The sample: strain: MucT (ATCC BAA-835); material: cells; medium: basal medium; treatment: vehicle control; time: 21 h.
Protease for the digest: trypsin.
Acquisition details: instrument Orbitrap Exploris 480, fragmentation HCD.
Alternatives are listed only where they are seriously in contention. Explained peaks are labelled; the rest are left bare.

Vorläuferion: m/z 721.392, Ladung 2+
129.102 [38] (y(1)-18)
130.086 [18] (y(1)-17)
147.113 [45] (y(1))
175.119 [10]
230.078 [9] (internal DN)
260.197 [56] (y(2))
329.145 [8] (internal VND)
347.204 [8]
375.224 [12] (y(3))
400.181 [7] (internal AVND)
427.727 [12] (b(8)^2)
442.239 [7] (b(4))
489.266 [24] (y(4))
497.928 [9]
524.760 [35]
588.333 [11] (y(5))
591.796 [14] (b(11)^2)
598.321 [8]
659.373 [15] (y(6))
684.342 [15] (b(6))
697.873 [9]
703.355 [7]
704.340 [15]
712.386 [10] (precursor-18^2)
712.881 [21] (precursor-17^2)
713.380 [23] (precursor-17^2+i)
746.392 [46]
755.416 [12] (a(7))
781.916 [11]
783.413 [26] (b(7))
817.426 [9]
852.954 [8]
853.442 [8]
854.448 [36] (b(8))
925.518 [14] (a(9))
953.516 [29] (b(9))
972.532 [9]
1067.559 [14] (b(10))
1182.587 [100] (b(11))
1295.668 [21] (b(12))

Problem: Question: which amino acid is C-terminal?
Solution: That is lysine (K).

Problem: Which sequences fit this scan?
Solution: VARDNQVAVNDLK
Reliability: confident

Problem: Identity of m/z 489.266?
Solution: Peak m/z 489.266 -> y(4): the last 4 residues (NDLK), charge 1+.

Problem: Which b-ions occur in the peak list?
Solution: b4, b6, b7, b8, b9, b10, b11 and b12.